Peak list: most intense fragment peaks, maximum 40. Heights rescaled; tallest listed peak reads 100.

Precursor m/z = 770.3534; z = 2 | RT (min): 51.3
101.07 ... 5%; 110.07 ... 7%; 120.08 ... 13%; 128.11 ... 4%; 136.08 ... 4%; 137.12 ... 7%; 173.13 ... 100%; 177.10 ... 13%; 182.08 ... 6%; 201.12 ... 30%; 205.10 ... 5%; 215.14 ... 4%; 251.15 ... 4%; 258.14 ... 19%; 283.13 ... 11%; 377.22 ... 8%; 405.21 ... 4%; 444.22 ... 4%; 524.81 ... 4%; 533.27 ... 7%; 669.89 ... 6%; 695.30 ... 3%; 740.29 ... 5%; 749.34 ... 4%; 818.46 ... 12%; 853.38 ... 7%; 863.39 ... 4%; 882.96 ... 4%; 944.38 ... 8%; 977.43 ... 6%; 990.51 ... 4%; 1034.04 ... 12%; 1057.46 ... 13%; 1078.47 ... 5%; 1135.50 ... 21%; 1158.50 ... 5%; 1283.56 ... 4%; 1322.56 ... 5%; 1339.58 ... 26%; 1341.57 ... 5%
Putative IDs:
* TVGFGTNNSEHITY, very high
Modified residues: none
Precursor error: -5.1 ppm
Explained intensity: 74%
Backbone bonds with an ion: 10 of 13
Neutral mass: 1538.692 Da
Ion assignments:
- 110.07: imm(H)
- 120.08: imm(F)
- 136.08: imm(Y)
- 173.13: a2
- 177.10: int(GF-CO)
- 182.08: y1
- 201.12: b2
- 205.10: int(GF)
- 215.14: int(IT)
- 251.15: int(HI)
- 258.14: b3
- 283.13: y2
- 377.22: a4
- 405.21: b4
- 444.22: b5-H2O
- 533.27: y4
- 749.34: y6
- 863.39: y7
- 977.43: y8
- 1078.47: y9
- 1135.50: y10
- 1322.56: y12-NH3
- 1339.58: y12

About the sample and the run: Species of origin: Homo sapiens. Fragmentation = HCD.